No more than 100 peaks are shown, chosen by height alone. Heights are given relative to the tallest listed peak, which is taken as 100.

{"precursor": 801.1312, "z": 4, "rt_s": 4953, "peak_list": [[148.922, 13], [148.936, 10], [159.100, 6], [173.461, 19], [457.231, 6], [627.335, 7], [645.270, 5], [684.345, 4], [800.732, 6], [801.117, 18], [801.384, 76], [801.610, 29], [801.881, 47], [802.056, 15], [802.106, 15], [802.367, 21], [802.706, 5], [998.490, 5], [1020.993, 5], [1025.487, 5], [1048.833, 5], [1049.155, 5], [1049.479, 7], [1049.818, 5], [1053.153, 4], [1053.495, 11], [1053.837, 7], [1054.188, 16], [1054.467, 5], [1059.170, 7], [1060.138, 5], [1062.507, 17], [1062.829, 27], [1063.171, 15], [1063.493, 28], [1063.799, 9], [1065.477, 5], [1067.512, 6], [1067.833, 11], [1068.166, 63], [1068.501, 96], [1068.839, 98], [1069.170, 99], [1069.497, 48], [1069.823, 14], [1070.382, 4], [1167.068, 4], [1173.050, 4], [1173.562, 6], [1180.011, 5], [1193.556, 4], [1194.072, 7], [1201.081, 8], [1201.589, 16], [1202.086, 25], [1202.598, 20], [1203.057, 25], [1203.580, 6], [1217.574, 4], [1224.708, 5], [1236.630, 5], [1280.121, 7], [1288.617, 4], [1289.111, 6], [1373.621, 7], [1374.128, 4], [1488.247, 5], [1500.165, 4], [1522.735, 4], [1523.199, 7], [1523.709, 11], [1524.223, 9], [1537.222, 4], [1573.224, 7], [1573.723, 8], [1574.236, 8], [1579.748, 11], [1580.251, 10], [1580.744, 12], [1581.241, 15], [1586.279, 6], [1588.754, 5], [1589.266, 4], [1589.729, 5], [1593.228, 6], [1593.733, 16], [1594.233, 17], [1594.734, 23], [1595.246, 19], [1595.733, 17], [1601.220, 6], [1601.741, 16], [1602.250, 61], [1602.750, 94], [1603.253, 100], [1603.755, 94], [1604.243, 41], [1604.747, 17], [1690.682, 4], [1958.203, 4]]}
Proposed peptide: NMMNHSQVGQGIGIPSRTNSMSSSGLGSPNR
ID confidence: 90%
Calculated mass: 3200.4873 Da; Matched intensity: 4%; Backbone bonds with an ion: 6 of 30; Precursor neutral mass: 3200.496 Da; Residues whose order the peaks leave open: N1-H5, S6-S22, L26-G27, S28-N30
Assignments:
- 1067.83: precursor(3+)
- 627.34: z6
- 1373.62: c27(2+)
- 159.10: z1
- 1289.11: c25(2+)+i
- 457.23: z4
- 1173.56: c22(2+)+i
- 645.27: c5
- 1288.62: c25(2+)
- 684.35: z7
- 1522.74: c30(2+)
- 1374.13: c27(2+)+i
- 1173.05: c22(2+)

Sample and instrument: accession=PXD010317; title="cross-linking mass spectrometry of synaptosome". Source organism: Mus musculus. Experimental condition: run type: fraction series; strain: C57BL/6; material: cerebellum; extract: synaptosome fraction; treatment: DSSO cross-linking; fraction: SCX fraction 18. Enzyme used for proteolysis: trypsin. The instrument in this experiment was LTQ Orbitrap Elite; ions were fragmented by ETD.